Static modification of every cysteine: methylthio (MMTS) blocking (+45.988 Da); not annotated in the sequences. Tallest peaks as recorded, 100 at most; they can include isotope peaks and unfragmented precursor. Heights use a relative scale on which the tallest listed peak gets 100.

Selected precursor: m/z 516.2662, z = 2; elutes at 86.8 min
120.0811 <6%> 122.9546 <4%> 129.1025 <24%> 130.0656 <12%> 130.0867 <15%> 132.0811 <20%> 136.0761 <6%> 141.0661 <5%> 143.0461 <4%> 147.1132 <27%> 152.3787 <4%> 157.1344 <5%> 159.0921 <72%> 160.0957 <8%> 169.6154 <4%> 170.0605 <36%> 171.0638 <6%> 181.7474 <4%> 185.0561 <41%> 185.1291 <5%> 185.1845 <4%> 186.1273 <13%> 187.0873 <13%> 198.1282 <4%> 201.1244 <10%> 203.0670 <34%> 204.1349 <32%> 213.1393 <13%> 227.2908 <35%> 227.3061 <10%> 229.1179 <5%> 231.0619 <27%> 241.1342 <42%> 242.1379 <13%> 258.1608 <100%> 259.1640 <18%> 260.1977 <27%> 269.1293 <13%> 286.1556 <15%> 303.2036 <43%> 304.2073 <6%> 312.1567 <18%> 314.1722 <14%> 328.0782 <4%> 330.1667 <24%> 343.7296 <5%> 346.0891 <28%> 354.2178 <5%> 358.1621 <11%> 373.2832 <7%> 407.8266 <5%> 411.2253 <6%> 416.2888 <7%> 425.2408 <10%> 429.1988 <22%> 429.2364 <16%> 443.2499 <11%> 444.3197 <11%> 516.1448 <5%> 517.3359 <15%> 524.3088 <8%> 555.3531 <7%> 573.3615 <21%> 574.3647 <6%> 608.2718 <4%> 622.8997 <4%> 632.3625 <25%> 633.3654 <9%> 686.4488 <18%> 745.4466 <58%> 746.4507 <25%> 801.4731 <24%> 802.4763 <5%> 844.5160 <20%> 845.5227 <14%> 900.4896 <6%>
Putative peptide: DDDLEAILK (confidence 99%)
Modified residues: none
Precursor error: -0.4 ppm
Explained intensity: 27%
Neutral mass: 1030.518 Da
Peak identities: 147.1132 (y1) | 260.1977 (y2) | 373.2832 (y3) | 444.3197 (y4) | 573.3615 (y5) | 686.4488 (y6) | 343.7296 (y6++) | 801.4731 (y7) | 231.0619 (b2) | 346.0891 (b3) | 129.1025 (y1-H2O) | 130.0867 (y1-NH3) | 555.3531 (y5-H2O) | 328.0782 (b3-H2O) | 203.0670 (a2) | 314.1722 (int(LEA)) | 358.1621 (int(DLE)) | 429.1988 (int(DLEA)) | 574.3647 (y5 iso1) | 802.4763 (y7 iso1)

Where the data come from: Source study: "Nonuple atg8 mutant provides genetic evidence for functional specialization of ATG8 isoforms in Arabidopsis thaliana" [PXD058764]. Sample from Arabidopsis thaliana. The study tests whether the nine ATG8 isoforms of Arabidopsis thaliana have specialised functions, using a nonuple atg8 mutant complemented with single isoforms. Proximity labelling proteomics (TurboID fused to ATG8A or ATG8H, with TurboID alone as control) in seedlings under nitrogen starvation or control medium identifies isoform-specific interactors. Digest: trypsin. Which instrument and fragmentation? Orbitrap Exploris 480 and HCD.